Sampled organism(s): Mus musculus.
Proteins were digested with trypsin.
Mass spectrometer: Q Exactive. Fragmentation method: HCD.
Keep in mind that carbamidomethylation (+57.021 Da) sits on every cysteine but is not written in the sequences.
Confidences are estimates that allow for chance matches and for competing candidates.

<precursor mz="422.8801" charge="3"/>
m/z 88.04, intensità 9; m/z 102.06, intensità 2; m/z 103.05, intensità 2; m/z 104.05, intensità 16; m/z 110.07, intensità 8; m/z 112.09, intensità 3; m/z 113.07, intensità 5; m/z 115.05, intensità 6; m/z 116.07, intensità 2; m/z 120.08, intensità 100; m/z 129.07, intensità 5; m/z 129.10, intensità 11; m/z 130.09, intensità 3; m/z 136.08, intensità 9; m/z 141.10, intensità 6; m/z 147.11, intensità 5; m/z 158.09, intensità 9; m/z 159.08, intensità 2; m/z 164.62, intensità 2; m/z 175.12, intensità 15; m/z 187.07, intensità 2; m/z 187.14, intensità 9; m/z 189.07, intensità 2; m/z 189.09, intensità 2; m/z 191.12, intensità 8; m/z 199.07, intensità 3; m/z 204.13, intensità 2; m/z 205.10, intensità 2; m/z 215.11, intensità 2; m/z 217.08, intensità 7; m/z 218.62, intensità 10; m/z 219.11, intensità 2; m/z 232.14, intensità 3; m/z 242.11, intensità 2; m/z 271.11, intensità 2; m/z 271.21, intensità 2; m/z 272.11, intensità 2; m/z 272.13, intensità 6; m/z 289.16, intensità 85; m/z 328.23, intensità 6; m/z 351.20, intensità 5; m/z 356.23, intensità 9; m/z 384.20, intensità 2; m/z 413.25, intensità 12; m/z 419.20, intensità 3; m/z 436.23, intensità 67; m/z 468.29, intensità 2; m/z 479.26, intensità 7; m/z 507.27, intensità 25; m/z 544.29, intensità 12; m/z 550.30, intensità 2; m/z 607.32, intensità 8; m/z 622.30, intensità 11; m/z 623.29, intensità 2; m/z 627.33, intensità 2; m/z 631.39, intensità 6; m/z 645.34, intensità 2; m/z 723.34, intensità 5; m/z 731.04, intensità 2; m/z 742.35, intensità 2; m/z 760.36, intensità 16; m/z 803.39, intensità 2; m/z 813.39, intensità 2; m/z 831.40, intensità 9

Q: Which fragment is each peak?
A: 88.04 (imm(D)); 104.05 (imm(M)); 112.09 (imm(R-NH3)); 115.05 (int(GG)); 120.08 (imm(F)); 158.09 (y1-NH3); 159.08 (int(DA-CO)); 175.12 (y1); 187.07 (int(DA)); 189.07 (int(GM)); 189.09 (int(TD-CO)); 191.12 (int(AF-CO)); 199.07 (int(TD-H2O)); 205.10 (int(FG)); 215.11 (y2-NH3); 217.08 (int(TD)); 218.62 (y4^2); 219.11 (int(AF)); 232.14 (y2); 272.13 (y3-NH3); 289.16 (y3); 328.23 (a2); 356.23 (b2); 413.25 (b3); 419.20 (y4-NH3); 436.23 (y4); 507.27 (y5); 544.29 (b4); 622.30 (y6); 627.33 (b5-H2O); 645.34 (b5); 723.34 (y7); 742.35 (b6-H2O); 760.36 (b6); 813.39 (b7-H2O); 831.40 (b7)

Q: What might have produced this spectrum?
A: K[+114.0429]LGMTDAFGGR
ID confidence: firm